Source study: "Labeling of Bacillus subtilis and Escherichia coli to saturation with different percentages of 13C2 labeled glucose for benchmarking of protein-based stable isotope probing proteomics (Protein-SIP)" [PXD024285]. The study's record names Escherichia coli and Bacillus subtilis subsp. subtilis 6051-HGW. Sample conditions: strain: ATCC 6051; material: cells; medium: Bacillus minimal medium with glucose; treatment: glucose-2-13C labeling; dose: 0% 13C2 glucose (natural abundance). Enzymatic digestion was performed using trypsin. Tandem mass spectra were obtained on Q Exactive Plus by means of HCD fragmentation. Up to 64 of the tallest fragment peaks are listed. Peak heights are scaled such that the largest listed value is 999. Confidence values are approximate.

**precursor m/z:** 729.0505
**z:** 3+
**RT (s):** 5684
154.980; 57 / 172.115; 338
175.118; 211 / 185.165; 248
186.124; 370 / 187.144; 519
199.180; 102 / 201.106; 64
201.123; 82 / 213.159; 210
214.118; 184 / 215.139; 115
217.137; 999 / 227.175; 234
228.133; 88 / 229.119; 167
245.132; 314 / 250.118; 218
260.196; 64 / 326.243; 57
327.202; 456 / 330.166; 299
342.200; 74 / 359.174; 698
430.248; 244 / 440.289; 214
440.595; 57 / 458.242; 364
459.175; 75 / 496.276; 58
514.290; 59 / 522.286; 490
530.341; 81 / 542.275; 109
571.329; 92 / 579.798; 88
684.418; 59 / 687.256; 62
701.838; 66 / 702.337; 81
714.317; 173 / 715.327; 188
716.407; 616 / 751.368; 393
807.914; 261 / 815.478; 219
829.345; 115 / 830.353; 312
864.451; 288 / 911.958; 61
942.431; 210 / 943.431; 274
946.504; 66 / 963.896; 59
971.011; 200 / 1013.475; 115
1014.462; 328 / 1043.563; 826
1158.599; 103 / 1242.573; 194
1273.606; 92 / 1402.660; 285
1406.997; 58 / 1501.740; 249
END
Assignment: MINVLIVEDDPMVGELNKR
Match confidence: 0.99
Elemental formula: C94H161N25O30S2
Error: +0.6 ppm
Share of listed intensity explained: 71%
Bond coverage: 14 of 18
Protein's organism: Bacillus subtilis
Order not fixed by the main ion series: M1-I2, G14-E15, L16-K18
Annotation: 175.118 [y1], 185.165 [VL-CO internal], 186.124 [NV-CO internal], 199.180 [LI-CO internal], 201.123 [VE-CO internal], 213.159 [VL internal], 214.118 [NV internal], 217.137 [a2], 227.175 [LI internal], 228.133 [IN internal], 229.119 [VE internal], 245.132 [b2], 326.243 [VLI internal], 327.202 [INV internal], 342.200 [IVE internal], 359.174 [b3], 430.248 [a4], 440.289 [INVL internal], 458.242 [b4], 459.175 [VEDD internal], 522.286 [y9^2], 530.341 [y4], 571.329 [b5], 579.798 [y10^2], 684.418 [b6], 701.838 [y12^2], 702.337 [y12^2+i], 716.407 [y6], 751.368 [y13^2], 807.914 [y14^2], 815.478 [y7], 864.451 [y15^2], 946.504 [y8], 971.011 [y17^2], 1043.563 [y9], 1158.599 [y10], 1273.606 [y11], 1402.660 [y12], 1501.740 [y13]
Probably co-isolated: TLDLAIDGDGYFR [z=2] - 215.139 [b2], 330.166 [b3], 514.290 [b5], 542.275 [y4], 714.317 [y6], 829.345 [y7], 942.431 [y8]